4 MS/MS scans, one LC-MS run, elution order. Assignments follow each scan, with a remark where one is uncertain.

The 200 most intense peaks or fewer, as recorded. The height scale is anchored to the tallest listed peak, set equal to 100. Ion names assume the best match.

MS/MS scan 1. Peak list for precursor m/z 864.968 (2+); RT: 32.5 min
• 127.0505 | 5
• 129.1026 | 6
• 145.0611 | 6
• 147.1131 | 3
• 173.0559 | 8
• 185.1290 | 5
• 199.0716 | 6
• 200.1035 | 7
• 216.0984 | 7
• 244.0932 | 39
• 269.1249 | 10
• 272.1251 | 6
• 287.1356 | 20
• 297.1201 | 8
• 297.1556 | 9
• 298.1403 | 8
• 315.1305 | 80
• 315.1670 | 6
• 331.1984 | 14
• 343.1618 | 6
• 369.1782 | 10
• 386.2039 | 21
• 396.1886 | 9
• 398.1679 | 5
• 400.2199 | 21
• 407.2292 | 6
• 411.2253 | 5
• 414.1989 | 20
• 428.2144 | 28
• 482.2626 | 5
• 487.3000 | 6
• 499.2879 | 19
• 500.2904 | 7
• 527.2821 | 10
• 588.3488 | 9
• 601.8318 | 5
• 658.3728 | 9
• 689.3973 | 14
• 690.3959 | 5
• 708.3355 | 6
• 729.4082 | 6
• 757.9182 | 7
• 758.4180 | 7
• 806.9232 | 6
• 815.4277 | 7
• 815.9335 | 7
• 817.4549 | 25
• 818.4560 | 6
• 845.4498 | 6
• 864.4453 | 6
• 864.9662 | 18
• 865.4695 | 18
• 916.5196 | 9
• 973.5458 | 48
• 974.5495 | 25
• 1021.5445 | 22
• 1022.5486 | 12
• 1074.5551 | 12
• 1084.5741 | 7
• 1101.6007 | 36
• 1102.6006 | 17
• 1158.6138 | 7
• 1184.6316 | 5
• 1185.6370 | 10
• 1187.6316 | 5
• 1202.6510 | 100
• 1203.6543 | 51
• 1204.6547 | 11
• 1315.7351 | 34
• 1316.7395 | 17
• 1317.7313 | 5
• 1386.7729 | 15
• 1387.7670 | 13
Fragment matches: no assignments
Best match: unidentified

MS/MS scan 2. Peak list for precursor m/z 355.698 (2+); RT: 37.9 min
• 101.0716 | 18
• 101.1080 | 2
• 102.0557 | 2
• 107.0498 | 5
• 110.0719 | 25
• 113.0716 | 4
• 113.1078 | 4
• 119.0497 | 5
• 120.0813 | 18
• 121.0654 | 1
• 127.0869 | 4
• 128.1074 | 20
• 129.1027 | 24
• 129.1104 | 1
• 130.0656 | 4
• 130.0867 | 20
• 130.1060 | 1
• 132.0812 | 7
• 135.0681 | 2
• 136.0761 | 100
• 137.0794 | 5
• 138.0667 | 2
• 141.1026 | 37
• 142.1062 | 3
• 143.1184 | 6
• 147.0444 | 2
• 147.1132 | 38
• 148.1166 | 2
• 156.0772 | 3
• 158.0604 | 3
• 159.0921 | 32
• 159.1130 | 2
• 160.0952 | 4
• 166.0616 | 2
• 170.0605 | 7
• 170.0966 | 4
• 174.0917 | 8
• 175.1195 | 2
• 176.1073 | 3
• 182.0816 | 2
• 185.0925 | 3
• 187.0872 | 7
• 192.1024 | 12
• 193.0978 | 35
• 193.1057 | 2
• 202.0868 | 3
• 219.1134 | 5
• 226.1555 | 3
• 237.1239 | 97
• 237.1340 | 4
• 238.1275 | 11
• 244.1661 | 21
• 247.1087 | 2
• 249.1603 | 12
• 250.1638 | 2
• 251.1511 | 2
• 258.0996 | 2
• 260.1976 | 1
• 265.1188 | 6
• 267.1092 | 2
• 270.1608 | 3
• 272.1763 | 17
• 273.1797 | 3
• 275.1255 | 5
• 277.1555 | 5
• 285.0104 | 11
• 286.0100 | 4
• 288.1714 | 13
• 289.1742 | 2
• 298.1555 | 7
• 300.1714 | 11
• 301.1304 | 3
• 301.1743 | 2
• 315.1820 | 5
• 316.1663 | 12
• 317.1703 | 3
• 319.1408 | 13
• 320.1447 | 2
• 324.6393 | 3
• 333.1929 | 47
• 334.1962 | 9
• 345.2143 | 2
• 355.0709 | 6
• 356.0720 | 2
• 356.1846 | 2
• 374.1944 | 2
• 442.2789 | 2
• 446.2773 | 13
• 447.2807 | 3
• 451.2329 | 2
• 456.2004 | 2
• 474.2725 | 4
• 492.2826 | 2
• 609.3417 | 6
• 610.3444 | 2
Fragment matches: no assignments
Best match: unidentified

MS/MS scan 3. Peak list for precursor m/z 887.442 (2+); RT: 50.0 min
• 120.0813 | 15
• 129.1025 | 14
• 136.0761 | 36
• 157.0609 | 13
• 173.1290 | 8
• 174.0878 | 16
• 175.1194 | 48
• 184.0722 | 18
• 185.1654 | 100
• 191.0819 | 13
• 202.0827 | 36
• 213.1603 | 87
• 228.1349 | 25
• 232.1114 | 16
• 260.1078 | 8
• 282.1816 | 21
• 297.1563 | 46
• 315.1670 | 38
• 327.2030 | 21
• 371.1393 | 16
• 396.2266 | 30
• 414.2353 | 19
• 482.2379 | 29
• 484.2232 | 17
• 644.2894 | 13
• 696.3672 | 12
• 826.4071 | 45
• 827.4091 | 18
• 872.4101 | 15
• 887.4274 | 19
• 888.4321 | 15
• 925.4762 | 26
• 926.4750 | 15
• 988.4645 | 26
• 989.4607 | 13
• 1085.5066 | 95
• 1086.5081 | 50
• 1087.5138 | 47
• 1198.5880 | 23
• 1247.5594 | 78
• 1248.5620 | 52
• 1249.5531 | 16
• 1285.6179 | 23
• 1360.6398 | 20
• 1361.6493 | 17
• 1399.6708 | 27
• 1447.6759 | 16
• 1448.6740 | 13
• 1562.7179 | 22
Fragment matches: no assignments
Best match: no confident match

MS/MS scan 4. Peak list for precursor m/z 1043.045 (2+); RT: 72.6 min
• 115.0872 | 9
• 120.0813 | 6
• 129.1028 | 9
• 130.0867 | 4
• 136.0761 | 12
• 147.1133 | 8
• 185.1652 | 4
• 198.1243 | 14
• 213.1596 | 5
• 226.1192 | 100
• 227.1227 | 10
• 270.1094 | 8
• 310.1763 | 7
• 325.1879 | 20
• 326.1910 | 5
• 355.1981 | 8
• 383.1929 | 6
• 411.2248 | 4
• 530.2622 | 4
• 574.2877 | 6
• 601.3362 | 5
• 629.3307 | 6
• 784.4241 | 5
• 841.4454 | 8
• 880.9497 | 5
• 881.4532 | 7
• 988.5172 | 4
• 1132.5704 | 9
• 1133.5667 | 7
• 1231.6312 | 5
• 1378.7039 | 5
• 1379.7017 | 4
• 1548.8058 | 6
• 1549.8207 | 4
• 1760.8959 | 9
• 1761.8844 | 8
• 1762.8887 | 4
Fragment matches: no assignments
Best match: no reliable match

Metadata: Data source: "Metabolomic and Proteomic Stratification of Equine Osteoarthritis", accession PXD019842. Sampled organism(s): Equus caballus. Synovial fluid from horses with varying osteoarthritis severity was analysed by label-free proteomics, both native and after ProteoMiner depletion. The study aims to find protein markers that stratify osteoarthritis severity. Sample conditions: material: synovial fluid; extract: ProteoMiner depleted. Digested with trypsin. The instrument in this experiment was Q Exactive.